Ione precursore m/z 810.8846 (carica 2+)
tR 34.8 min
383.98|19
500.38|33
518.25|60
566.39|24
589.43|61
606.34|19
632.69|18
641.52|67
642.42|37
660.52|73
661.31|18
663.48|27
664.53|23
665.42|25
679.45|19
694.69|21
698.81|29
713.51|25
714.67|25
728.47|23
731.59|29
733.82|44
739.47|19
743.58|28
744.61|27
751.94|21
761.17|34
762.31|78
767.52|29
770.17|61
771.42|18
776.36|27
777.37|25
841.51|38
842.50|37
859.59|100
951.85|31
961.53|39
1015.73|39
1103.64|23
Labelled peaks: 518.25 [y5]; 589.43 [y6]; 606.34 [b5]; 632.69 [y14^2]; 660.52 [y7]; 663.48 [b6]; 713.51 [y8-18]; 731.59 [y8]; 762.31 [b7]; 859.59 [y10]; 961.53 [b10]; 1015.73 [y12]; 1103.64 [b12]
Candidate: [Formyl]-LESM[Oxidation]TGVGAAAAGTGQR 65%; LES[Formyl]M[Oxidation]TGVGAAAAGTGQR 15%; LESM[Oxidation]T[Formyl]GVGAAAAGTGQR 5%
Protein: Period circadian protein (per, P07663)
Location: 215-231
Species: Drosophila melanogaster
Measured neutral mass: 1619.755 Da

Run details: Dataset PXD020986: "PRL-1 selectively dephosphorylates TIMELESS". Sample source (organism): Drosophila melanogaster. The sample: strain: S2; material: cells, immunoprecipitated gel band. The enzyme used for digestion was trypsin. Spectra were acquired by CID fragmentation; the instrument was LTQ Orbitrap Elite. Low-resolution MS/MS; allow 0.5 m/z on fragment masses.